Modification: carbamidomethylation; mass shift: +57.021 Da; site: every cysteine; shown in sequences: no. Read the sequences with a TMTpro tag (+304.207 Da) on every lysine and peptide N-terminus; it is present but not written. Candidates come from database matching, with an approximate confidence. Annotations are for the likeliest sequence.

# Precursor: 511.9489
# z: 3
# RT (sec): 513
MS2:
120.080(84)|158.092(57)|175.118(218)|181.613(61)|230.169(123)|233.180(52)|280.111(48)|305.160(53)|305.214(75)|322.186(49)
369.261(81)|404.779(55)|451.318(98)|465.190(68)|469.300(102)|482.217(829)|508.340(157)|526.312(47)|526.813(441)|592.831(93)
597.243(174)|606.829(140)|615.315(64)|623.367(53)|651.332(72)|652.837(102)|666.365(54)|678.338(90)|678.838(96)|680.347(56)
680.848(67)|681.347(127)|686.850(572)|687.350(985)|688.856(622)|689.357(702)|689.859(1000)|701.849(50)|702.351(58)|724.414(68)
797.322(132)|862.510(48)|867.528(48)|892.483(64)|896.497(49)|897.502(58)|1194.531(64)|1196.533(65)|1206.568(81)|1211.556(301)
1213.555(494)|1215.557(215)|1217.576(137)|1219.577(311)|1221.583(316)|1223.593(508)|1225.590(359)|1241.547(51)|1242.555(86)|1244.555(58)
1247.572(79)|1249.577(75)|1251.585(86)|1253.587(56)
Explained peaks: {"120.080": "Imm-F", "158.092": "y1-NH3+", "175.118": "y1+", "305.160": "y2-NH3+", "305.214": "intact tag", "322.186": "y2+", "369.261": "b1++", "404.779": "b2++", "465.190": "y3-NH3+", "469.300": "b3++", "482.217": "y3+", "526.813": "b4++", "597.243": "y4+", "606.829": "b5++", "797.322": "y6+"}
Interpretation: KAEDCFR
Probability correct: 99%
Monoisotopic mass: 1532.8266 Da; Share of listed intensity explained: 22%; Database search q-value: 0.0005; Protein match: Xaa-Arg dipeptidase (PM20D2, Q8IYS1); Position in protein: 289-295; Protein's organism: Homo sapiens; Neutral mass: 1532.825 Da; Stretches of unproven order: none

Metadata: The material is from Homo sapiens. Sample conditions: material: Merkel cell carcinoma cells. Proteolysis: trypsin. These are HCD spectra acquired on Orbitrap Eclipse.